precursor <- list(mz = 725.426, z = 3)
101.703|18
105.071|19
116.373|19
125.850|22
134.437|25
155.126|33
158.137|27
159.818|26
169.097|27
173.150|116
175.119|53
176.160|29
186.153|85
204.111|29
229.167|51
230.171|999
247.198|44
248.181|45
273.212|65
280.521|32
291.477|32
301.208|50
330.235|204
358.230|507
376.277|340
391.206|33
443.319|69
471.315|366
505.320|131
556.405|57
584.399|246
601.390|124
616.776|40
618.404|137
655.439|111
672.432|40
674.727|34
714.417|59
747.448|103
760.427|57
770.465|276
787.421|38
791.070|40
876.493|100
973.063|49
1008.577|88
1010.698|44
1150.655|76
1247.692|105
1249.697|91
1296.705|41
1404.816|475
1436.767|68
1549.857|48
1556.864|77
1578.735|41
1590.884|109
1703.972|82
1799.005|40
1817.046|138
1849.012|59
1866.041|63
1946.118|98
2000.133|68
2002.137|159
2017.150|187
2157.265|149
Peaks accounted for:
ion	m/z
y1+	376.28
y2+	505.32
y3+	618.40
y4+	747.45
y5+	876.49
y8+	1404.82
y9++	760.43
y10+	1590.88
y11+	1703.97
y12+	1817.05
b1+	358.23
b2+	471.32
b3+	584.40
b4+	655.44
b5+	770.47
b9++	714.42
b10+	1556.86
b12+	1799.01
a1+	330.24
a2+	443.32
a3+	556.41
whole tag	230.17
Putative peptide: (tmt)-QLIADGNK(tmt)EELEK(tmt) (0.99)
Modified residues: a TMT 6/10/11-plex tag on the N-terminus, a TMT 6/10/11-plex tag on K8 and a TMT 6/10/11-plex tag on K13
Molecular formula: C87[13C]12H167N20[15N]3O30
Backbone bonds with an ion: 10 of 12
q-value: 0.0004
Protein: Phosphopentomutase (PGM2, A0A8C0PRW0)
Measured neutral mass: 2173.256 Da
Order taken from the database: G6-K8

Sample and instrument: The biological material was derived from Canis lupus familiaris. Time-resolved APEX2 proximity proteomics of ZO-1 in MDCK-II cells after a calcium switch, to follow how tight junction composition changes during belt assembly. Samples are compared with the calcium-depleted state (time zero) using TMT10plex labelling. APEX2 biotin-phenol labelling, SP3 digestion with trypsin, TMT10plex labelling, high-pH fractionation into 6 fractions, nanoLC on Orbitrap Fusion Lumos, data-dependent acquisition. Recorded for this sample: strain: MDCK-II. Protein digestion was performed with trypsin. Source instrument: Orbitrap Fusion Lumos.